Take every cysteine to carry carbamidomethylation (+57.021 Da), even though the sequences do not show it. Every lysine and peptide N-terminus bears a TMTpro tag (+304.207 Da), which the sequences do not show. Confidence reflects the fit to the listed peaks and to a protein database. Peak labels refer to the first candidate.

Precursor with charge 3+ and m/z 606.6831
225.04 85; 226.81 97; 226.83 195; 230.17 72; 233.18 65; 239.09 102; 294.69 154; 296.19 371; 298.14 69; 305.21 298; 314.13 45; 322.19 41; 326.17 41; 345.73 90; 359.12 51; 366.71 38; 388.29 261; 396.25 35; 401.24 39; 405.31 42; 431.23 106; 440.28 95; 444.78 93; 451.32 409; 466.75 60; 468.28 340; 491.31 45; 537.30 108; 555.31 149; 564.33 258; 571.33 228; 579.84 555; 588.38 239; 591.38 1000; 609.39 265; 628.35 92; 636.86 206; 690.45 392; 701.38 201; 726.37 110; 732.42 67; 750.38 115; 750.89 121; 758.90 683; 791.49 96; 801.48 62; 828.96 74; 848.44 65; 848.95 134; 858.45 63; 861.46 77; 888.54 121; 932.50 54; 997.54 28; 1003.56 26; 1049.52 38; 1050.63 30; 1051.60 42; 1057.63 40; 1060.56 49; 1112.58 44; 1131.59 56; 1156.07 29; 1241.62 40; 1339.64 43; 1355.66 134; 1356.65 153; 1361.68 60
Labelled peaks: 451.32 = y1 +K | 588.38 = y2 +H | 294.69 = y2 2+ | 564.33 = b3 +SAT | 732.42 = b5 +PA | 861.46 = b6 +Q(+0.98) | 932.50 = b7 +A | 1060.56 = b8 +Q | 1131.59 = b9 +A | 305.21 = whole tag
Best candidate: SATPAQ(+0.98)AQAVHK
Confidence: 90%
Mods: deamidation on Q6 | Chemical formula: C67[13C]14H134N18[15N]4O24 | Monoisotopic mass: 1817.0292 Da | Error: -1.0 ppm | Matched intensity: 17% | Backbone bonds with an ion: 8 of 11 | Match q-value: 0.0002 | Neutral mass: 1817.027 Da | Residues the ladder does not order: S1-T3, P4-A5

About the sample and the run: Enzyme: trypsin. MS used: Orbitrap Fusion Lumos.